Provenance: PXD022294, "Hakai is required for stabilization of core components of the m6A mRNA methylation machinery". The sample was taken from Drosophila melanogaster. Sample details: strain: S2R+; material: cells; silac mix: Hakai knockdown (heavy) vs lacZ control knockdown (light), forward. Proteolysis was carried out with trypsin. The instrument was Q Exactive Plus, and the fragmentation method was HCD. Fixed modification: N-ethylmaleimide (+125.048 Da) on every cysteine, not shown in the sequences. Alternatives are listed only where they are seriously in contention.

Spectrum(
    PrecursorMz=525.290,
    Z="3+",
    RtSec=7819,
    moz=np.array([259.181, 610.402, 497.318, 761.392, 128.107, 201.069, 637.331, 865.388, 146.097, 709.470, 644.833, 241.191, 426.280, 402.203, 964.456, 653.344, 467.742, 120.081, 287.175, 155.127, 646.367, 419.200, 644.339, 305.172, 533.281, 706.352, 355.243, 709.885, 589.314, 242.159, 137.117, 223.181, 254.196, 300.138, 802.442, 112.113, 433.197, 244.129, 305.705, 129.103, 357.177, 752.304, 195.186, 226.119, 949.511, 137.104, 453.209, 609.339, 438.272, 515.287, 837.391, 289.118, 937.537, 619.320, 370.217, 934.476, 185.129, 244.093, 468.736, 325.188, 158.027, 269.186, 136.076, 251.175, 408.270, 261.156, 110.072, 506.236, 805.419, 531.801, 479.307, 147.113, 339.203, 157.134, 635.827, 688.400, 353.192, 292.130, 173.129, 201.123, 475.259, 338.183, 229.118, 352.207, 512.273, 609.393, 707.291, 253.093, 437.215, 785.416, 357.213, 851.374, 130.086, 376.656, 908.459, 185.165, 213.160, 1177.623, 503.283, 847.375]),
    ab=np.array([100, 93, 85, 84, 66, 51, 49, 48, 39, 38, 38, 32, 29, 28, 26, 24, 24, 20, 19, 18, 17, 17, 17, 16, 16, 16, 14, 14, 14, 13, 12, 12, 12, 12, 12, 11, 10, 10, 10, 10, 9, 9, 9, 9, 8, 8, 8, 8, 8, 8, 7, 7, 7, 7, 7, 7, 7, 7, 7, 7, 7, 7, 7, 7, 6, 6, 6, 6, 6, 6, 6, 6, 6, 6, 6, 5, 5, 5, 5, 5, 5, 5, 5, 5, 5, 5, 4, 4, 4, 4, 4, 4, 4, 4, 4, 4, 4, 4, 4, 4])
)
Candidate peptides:
1. SLHDALCVLAATVK(+8) | 0.99
Calculated monoisotopic mass: 1572.8425 Da; Matched intensity: 35%; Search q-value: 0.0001; Precursor neutral mass: 1572.848 Da
Annotated peaks: imm(H) = 110.072, y1-H2O = 137.117, y1 = 155.127, a2 = 173.129, b2 = 201.123, int(AAT-H2O) = 226.119, int(AAT) = 244.129, y2 = 254.196, y6++ = 305.705, b3 = 338.183, y3 = 355.243, int(LAAT) = 357.213, y4-H2O = 408.270, y4 = 426.280, b7++ = 433.197, int(LHDA) = 437.215, b4 = 453.209, y5-H2O = 479.307, y5 = 497.318, b5-H2O = 506.236, a6 = 609.339, y6 = 610.402, b6-H2O = 619.320, b6 = 637.331, y7 = 709.470, a7 = 837.391, b7-H2O = 847.375, b7 = 865.388, b8 = 964.456